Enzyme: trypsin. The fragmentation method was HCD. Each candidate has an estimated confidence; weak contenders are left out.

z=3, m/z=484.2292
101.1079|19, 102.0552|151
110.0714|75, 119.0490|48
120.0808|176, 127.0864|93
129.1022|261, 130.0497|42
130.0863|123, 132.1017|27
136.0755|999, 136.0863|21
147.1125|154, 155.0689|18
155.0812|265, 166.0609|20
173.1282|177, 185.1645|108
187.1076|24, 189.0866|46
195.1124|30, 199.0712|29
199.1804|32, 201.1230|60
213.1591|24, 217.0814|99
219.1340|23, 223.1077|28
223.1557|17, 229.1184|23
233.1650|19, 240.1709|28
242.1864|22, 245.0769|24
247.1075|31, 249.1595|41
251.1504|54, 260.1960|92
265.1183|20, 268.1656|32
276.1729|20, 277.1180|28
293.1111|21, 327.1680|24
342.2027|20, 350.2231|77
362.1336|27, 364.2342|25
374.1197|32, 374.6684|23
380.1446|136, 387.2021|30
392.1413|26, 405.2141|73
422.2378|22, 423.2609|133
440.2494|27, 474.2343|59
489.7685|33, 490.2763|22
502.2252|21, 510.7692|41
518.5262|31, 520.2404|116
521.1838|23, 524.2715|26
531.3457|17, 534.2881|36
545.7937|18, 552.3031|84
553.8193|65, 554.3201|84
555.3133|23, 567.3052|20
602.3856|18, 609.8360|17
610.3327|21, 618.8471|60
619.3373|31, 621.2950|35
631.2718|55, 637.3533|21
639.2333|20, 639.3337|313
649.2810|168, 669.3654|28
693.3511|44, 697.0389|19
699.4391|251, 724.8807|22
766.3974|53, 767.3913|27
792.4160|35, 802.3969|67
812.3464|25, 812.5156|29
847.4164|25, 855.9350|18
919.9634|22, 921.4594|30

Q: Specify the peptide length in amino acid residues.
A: A total of 11 residues.

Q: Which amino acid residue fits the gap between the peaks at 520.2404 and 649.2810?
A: The gap comes to 129.0406. The residue that fits is glutamate (E), residue mass 129.0426.

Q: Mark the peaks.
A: y1 +K 147.1125 | y2 +L 260.1960 | y3 +Y 423.2609 | y4 +E 552.3031 | y5 +S 639.3337 | y6 +Y 802.3969 | b2 +KF 276.1729 | b3 +E 405.2141 | b4 +D 520.2404 | b5 +E 649.2810 | b6 +Y 812.3464 | y1-H2O 129.1022 | y1-NH3 130.0863 | y2-H2O 242.1864 | y4-H2O 534.2881 | b3-H2O 387.2021 | b4-H2O 502.2252 | b5-H2O 631.2718 | a1 101.1079 | int SE-CO 189.0866 | int SE-H2O 199.0712 | int SE 217.0814 | int ED 245.0769 | int EY-CO 265.1183 | int FE 277.1180 | int EY 293.1111 | int EYS-H2O 362.1336 | int EDE 374.1197 | int EYS 380.1446 | E immonium 102.0552 | F immonium 120.0808 | Y immonium 136.0755

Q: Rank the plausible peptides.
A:
* KFEDEYSEYLK - 99%
Probably mixed in: DGFLVEVSESSRK, 3+, precursor 484.91. Ions: y6 693.3511 | y7 792.4160 | b8 847.4164 | y8 921.4594